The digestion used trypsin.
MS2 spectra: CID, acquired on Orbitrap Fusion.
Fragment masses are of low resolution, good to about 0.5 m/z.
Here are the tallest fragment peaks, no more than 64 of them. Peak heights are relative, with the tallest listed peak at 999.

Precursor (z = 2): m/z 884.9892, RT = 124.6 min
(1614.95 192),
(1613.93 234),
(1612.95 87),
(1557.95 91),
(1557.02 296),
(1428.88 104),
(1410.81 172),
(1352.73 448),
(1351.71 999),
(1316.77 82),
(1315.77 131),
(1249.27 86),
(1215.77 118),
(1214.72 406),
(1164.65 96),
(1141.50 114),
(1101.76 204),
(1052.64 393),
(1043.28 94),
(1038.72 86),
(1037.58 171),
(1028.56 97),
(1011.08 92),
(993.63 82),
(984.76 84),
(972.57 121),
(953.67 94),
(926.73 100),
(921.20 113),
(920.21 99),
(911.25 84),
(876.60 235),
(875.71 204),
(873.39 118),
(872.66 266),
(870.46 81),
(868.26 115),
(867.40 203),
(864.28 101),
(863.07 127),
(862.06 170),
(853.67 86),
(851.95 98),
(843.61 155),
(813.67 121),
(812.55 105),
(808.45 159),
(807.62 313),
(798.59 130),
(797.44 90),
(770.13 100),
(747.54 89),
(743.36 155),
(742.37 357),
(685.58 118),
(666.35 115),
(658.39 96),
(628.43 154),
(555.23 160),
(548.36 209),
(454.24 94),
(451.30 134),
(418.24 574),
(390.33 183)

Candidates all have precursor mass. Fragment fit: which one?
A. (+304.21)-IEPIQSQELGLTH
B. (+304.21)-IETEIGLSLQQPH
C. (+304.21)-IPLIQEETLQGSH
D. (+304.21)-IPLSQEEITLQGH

(D)
b and y ions matched to peaks: 5 for A, 3 for B, 6 for C and 16 for D.

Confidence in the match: 0.99
Fragment annotation:
mz,ion
454.24,y4
555.23,y5
797.44,y7
926.73,y8
1141.50,y10
1351.71,y12
418.24,b1
628.43,b3
843.61,b5
972.57,b6
1101.76,b7
1214.72,b8
1315.77,b9
1428.88,b10
1557.02,b11
1613.93,b12
1037.58,y9-NH3
1410.81,b10-H2O
390.33,a1
1038.72,y9-NH3 iso1
1215.77,b8 iso1
1316.77,b9 iso1
1352.73,y12 iso1
1557.95,b11 iso1
1614.95,b12 iso1